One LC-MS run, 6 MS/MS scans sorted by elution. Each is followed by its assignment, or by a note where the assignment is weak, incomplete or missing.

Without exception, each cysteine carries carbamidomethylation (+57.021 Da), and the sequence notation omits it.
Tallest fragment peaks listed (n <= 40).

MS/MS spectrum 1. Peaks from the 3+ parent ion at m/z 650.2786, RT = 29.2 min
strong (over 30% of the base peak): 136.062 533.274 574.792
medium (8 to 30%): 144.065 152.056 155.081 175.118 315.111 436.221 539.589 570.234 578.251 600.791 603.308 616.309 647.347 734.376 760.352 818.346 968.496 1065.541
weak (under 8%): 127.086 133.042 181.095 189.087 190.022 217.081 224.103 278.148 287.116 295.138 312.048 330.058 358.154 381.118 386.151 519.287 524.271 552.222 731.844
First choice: DTPGCATT[Phospho]PPHSQASSVR
Probability: 95%
Also possible: -
Elemental formula: C75H122N25O32PS
Assigned peaks:
mz,ion
127.086,int(PG-CO)
133.042,imm C(cam)
155.081,int(PG)
175.118,y1
189.087,a2
217.081,b2
315.111,int(PGC)
386.151,int(PGCA)
436.221,y8 2+
519.287,y5
524.271,y10-H2O 2+
533.274,y10 2+
574.792,y11-H3PO4 2+
578.251,y16 3+
647.347,y6
734.376,y7
818.346,y15 2+
968.496,y9
1065.541,y10

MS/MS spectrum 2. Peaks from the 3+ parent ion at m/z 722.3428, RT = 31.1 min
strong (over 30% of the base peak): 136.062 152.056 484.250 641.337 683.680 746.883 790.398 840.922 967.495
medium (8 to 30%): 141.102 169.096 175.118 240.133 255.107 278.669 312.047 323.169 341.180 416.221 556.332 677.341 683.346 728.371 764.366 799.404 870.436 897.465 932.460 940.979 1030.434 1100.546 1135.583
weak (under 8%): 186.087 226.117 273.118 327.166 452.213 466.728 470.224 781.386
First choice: T[Phospho]PADRGPSPAPAPAASPQPGSR
Probability: 65%
Also possible: TPADRGPS[Phospho]PAPAPAASPQPGSR (25%)
Same sequence; the site is what is uncertain.
Assigned peaks for the first candidate:
mz,ion
175.118,y1
240.133,int(APA)
323.169,int(PQP)
327.166,int(PAAS)
416.221,y4
466.728,b10-H3PO4 2+
484.250,y10 2+
641.337,y6
677.341,b7-H3PO4
728.371,y7
764.366,b8-H3PO4
781.386,y8-H2O
799.404,y8
870.436,y9
932.460,b10-H3PO4
967.495,y10
1030.434,b10
1100.546,b12-H3PO4
1135.583,y12

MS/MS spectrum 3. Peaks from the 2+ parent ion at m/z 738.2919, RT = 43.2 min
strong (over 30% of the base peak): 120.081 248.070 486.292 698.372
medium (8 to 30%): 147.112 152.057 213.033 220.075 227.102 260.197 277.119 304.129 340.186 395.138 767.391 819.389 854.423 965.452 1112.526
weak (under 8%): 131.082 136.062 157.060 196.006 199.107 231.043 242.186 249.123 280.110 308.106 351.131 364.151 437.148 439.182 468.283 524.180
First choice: SCFESS[Phospho]PDPELK
Probability: 90%
Also possible: SCFES[Phospho]SPDPELK (10%)
Same sequence; the site is what is uncertain.
Elemental formula: C59H91N14O26PS
Assigned peaks for the first candidate:
mz,ion
120.081,imm F
147.112,y1
199.107,int(PE-CO)
220.075,a2
227.102,int(PE)
242.186,y2-H2O
248.070,b2
249.123,int(FE-CO)
260.197,y2
277.119,int(FE)
280.110,int(CF-CO)
308.106,int(CF)
340.186,int(PEL)
364.151,int(FES)
395.138,b3
437.148,int(CFE)
439.182,int(PDPE)
468.283,y4-H2O
486.292,y4
524.180,b4
698.372,y6
767.391,y7-H3PO4
854.423,y8-H3PO4

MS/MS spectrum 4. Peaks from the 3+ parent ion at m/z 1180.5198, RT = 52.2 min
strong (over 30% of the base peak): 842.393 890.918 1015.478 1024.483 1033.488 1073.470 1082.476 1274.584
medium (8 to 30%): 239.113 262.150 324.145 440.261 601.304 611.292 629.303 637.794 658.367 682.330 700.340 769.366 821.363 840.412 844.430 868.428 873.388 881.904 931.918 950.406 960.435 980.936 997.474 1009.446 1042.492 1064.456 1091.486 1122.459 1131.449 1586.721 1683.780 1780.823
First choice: APVS[Phospho]STESVIQSNT[Phospho]PTPPPSQPLNETAEEESR
Probability: 15%
Also possible: APVSS[Phospho]TESVIQSNT[Phospho]PTPPPSQPLNETAEEESR (15%); APVSSTES[Phospho]VIQSNT[Phospho]PTPPPSQPLNETAEEESR (10%); APVSST[Phospho]ESVIQSNT[Phospho]PTPPPSQPLNETAEEESR (5%); something unlisted (55%)
Same sequence; the site is what is uncertain.
Assigned peaks for the first candidate:
mz,ion
262.150,y2
637.794,y11 2+
821.363,y7
840.412,b9-H3PO4
842.393,y15 2+
890.918,y16 2+
950.406,y8
1064.456,y9
1274.584,y11
1586.721,y14
1683.780,y15
1780.823,y16

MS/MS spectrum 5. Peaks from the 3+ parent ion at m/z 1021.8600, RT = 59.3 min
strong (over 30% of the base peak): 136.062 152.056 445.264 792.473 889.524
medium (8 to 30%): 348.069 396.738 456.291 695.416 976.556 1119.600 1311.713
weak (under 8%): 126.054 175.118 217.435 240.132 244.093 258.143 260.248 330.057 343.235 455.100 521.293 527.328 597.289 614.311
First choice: LSGINEIPRPFSPPVTS[Phospho]NTSPPPAAPLAR
Probability: 40%
Also possible: LSGINEIPRPFSPPVT[Phospho]SNTSPPPAAPLAR (20%); LSGINEIPRPFS[Phospho]PPVTSNTSPPPAAPLAR (15%); LSGINEIPRPFSPPVTSNT[Phospho]SPPPAAPLAR (10%); something unlisted (15%)
Same sequence; the site is what is uncertain.
Assigned peaks for the first candidate:
mz,ion
175.118,y1
240.132,b3-H2O
244.093,int(NE)
258.143,b3
396.738,y8 2+
445.264,y9 2+
456.291,y4
527.328,y5
597.289,b6-NH3
614.311,b6
695.416,y7
792.473,y8
889.524,y9
976.556,y10

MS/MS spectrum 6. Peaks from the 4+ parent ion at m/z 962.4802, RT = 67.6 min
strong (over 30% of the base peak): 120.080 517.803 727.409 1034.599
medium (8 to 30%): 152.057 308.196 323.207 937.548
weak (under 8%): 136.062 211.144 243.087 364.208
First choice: FTSSQTQS[Phospho]PTPPKPPSPSFELGLSSFPPLPGAAGNLK
Probability: 15%
Also possible: FTSSQTQSPTPPKPPS[Phospho]PSFELGLSSFPPLPGAAGNLK (15%); FTSSQTQSPT[Phospho]PPKPPSPSFELGLSSFPPLPGAAGNLK (10%); something unlisted (60%)
Same sequence; the site is what is uncertain.
Assigned peaks for the first candidate:
mz,ion
120.080,imm F
211.144,int(PL)
308.196,int(PPL)
323.207,int(PPK)
364.208,y8 2+
517.803,y11 2+
727.409,y8
937.548,y10
1034.599,y11

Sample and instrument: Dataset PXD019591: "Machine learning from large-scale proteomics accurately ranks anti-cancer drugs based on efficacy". The sample is from Homo sapiens. Proteomic and phosphoproteomic profiling of a panel of AML, esophageal and hepatocellular carcinoma cell lines, each grown in three independent cultures, to train a machine learning model that ranks anti-cancer drugs by efficacy. Runs are basal profiles without drug treatment. Conditions of this sample: material: cancer cell line. The proteins had been digested by trypsin. The spectra were recorded on Q Exactive Plus.